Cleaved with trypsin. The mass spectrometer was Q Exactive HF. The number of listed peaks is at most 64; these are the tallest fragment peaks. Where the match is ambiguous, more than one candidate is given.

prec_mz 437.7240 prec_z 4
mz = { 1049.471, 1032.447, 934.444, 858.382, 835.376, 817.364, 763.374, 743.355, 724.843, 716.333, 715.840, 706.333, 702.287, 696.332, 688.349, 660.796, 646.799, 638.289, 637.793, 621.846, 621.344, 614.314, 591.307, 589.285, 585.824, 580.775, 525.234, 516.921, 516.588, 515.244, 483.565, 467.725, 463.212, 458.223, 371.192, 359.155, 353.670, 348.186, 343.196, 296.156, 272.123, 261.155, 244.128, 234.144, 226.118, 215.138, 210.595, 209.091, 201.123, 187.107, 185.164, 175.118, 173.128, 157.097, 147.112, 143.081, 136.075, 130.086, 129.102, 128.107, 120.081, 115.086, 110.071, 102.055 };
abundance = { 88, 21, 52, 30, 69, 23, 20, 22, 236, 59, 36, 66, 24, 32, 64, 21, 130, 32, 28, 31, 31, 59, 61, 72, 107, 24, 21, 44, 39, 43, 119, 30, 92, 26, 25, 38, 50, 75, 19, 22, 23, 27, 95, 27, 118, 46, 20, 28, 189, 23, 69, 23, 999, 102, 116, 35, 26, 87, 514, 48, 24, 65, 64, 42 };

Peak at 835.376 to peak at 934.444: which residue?
The gap equals 99.068 and corresponds to valine (V), which has a residue mass of 99.068.

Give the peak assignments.
173.128: a2; 129.102: y1-H2O; 724.843: y13²⁺; 201.123: b2; 646.799: y11²⁺; 483.565: y13³⁺; 147.112: y1; 157.097: int(VG); 244.128: y2-NH3; 463.212: y4; 1049.471: y9; 130.086: y1-NH3; 348.186: y3; 589.285: y10²⁺; 835.376: y7; 706.333: y6; 591.307: y5; 716.333: y13-NH3²⁺; 934.444: y8; 353.670: y6²⁺; 516.921: y14³⁺ 13C; 102.055: imm(E); 516.588: y14³⁺; 359.155: int(DKD); 715.840: y13-H2O²⁺; 638.289: y11-NH3²⁺; 696.332: y12²⁺; 467.725: y8²⁺; 637.793: y11-H2O²⁺; 261.155: y2; 458.223: int(VDKD); 371.192: int(VGVD); 580.775: y10-NH3²⁺; 272.123: int(GVD); 817.364: y7-H2O; 296.156: y5²⁺; 1032.447: y9-NH3; 525.234: y9²⁺; 343.196: int(VDK)

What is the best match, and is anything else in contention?
SLVGVDKDVEDKDSNK (0.99)

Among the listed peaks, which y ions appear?
y1, y2, y3, y4, y5, y6, y7, y8, y9, y10, y11, y12, y13 and y14.

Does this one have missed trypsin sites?
No cut occurred after K7 and K12, so the count is 2.

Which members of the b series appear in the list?
b2.